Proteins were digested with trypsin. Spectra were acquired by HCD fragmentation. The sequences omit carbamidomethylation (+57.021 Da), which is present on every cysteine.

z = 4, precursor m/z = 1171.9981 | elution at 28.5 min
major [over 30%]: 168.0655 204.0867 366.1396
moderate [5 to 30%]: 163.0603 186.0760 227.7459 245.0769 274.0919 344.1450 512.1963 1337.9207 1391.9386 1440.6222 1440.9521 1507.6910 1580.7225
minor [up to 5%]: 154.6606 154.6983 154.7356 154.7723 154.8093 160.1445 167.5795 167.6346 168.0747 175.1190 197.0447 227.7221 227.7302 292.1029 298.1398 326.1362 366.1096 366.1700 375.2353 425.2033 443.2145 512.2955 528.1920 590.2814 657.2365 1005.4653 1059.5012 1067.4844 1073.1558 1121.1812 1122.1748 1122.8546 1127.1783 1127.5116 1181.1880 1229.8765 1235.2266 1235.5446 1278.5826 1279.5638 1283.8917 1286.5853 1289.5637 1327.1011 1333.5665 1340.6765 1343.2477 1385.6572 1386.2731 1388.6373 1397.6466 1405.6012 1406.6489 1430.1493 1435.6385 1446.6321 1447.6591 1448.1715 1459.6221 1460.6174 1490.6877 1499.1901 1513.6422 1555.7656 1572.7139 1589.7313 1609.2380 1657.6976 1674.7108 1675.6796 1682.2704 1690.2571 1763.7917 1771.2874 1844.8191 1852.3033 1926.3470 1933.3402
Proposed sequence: EDVVFTCQVEHDSQPAITENHTVR plus an N-glycan near 1874 Da; its composition is open
Assignment confidence: probable, 90%
Measured neutral mass: 4683.963 Da
Assignments: oxonium HexNAc-2H2O (168.0655); y1 (175.1190); oxonium HexNAc-H2O (186.0760); oxonium HexNAc (204.0867); b2 (245.0769); b3-H2O (326.1362); b3 (344.1450); oxonium HexHexNAc (366.1396); y3 (375.2353); b4-H2O (425.2033); b4 (443.2145); oxonium HexHexNAcFuc (512.1963); y4 (512.2955); oxonium Hex2HexNAc (528.1920); b5 (590.2814); Y1+++ (1005.4653); Y2+++ (1073.1558); Y3+++ (1127.1783); Y3+++ iso1 (1127.5116); Y4+++ (1181.1880); b12 (1459.6221); b12 iso1 (1460.6174); Y1++ (1507.6910); Y1+Fuc++ (1580.7225); Y2++ (1609.2380); b14 (1674.7108); Y2+Fuc++ (1682.2704); Y3++ (1690.2571); Y4++ (1771.2874); Y5++ (1852.3033)